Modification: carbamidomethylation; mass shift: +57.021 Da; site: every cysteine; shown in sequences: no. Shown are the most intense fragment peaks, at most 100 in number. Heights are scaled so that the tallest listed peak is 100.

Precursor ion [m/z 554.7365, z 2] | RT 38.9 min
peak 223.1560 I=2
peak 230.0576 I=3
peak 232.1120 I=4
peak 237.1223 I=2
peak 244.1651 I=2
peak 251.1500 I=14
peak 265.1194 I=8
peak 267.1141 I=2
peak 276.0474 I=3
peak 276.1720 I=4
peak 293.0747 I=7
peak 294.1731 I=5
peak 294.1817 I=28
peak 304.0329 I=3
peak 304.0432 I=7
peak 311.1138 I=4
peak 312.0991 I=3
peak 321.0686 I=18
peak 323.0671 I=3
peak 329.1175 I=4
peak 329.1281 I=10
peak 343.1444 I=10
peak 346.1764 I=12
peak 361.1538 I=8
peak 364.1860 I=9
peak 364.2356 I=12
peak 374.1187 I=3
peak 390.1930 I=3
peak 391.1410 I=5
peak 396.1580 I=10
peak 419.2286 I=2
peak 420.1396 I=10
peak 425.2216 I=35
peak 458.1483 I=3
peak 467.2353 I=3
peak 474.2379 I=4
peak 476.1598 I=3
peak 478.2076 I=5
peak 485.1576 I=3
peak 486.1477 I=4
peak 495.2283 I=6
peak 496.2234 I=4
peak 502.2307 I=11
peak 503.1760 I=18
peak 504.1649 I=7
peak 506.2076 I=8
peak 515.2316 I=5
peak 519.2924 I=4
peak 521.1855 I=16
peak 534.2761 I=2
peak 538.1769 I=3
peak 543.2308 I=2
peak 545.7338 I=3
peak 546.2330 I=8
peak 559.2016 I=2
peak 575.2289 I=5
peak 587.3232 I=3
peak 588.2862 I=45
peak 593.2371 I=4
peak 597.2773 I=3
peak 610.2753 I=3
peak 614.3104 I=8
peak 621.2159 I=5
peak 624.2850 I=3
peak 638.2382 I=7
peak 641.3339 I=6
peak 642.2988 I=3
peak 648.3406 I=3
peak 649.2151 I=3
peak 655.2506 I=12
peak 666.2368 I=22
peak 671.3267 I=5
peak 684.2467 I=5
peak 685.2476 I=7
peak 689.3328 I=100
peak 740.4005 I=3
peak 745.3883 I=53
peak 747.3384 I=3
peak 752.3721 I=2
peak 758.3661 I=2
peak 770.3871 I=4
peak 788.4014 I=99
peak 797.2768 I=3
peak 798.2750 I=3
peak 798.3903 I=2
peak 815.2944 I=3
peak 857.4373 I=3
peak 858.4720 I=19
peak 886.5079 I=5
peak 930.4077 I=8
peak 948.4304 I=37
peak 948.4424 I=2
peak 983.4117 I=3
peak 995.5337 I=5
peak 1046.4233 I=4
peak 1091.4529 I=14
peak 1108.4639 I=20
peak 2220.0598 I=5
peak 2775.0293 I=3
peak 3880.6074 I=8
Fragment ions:
int TY-CO: 237.12
int TY: 265.12
y2-H2O+: 276.17
a2+: 293.07
y2+: 294.18
b2+: 321.07
int CVT-H2O: 343.14
int VTY-H2O: 346.18
int CVT: 361.15
int VTY: 364.19
int TYM: 396.16
b3+: 420.14
y3+: 425.22
int VTYM: 495.23
b4-H2O+: 503.18
b4+: 521.19
int TYMF: 543.23
p-H2O++: 545.73
y4+: 588.29
b5-H2O+: 666.24
y5-H2O+: 671.33
b5+: 684.25
y5+: 689.33
y6-H2O+: 770.39
y6+: 788.40
b6-H2O+: 797.28
b6-H2O+ M+1: 798.28
b6+: 815.29
y7+: 948.43
p+: 1108.46
ID: CCVTYMFK
Probability: 99%
Modifications: only the fixed ones; Neutral mass: 1107.458 Da
Probably mixed in: IHIPEFQPK (2+), giving y2+ 244.17, b2+ 251.15, b3+ 364.24, y4+ 519.29, y6+ 745.39, y7+ 858.47, y8+ 995.53

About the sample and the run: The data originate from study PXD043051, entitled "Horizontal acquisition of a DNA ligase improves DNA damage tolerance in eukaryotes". This sample is of Adineta vaga origin. Sample details: material: whole animal soluble protein extract. The protease here was trypsin. The spectra were recorded on timsTOF Pro.